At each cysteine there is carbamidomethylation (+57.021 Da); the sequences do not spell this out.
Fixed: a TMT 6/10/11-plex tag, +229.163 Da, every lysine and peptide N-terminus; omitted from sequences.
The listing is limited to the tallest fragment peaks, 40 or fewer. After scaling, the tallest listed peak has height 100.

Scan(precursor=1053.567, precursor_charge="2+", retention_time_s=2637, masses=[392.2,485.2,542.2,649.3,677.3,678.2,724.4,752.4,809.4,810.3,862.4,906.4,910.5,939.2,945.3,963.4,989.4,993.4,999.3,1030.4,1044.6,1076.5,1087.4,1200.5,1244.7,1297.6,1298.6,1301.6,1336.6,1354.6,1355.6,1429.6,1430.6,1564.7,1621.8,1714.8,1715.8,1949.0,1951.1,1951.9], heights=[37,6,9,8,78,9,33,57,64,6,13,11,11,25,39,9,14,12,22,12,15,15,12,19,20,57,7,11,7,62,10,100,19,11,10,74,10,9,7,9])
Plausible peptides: none found
Neutral mass: 2105.119 Da

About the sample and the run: Taxon: Homo sapiens. Peptides were generated by digestion with trypsin. MS instrument: Orbitrap Fusion | fragmentation: CID. Fragment m/z values are accurate only to about 0.5.